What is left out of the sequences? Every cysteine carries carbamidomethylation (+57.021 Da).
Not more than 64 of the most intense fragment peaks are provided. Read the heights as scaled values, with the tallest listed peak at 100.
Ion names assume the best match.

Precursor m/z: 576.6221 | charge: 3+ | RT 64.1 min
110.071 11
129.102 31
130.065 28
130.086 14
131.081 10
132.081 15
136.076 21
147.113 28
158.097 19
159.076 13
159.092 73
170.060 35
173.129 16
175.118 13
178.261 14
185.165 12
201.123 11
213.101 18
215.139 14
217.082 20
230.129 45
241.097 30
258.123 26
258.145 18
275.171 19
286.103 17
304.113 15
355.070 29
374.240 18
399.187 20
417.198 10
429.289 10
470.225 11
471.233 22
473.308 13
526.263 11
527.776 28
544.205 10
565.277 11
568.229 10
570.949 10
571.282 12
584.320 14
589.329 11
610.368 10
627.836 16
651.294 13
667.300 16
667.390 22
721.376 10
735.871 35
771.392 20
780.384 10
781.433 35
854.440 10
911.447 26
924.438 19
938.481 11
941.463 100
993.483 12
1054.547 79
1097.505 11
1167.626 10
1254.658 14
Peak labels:
  147.11 y1
  275.17 y2
  374.24 y3
  473.31 y4
  610.37 y5
  667.39 y6
  781.43 y7
  941.46 y8
  471.23 y8++
  1054.55 y9
  527.78 y9++
  1167.63 y10
  584.32 y10++
  1254.66 y11
  627.84 y11++
  735.87 y13++
  771.39 y14++
  258.12 b2
  129.10 y1-H2O
  130.09 y1-NH3
  258.15 y2-NH3
  924.44 y8-NH3
  230.13 a2
  570.95 precursor-NH3+++
  131.08 internal AS-CO
  159.08 internal AS
  173.13 internal SI-CO
  201.12 internal SI
  217.08 internal SE
  286.10 internal SES-H2O
  304.11 internal SES
  417.20 internal SESI
  110.07 Imm-H
  159.09 Imm-W
  571.28 precursor-NH3+++ M+1
Peptide: WASESIICNGHVVQK
Assignment confidence: 99%
Modifications: only the fixed ones
Calculated mass: 1726.8461 Da
From protein: Regulatory protein ADR1 (ADR1, P07248)
Residues: 882-896
Species: Saccharomyces cerevisiae
Neutral mass: 1726.844 Da

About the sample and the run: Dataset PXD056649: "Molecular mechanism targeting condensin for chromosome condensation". The sample comes from Saccharomyces cerevisiae. Crosslinking mass spectrometry of recombinant budding yeast proteins to map how the shugoshin Sgo1 binds the condensin subunit Ycg1. Full-length Sgo1 with the condensin holo-complex, and an Sgo1 fragment (350-590) with a Ycg1-Brn1 subcomplex, were crosslinked with BS3 or EDC and the crosslinked bands were digested and analysed. The digest was prepared with trypsin. Instrument of acquisition: Orbitrap Fusion Lumos.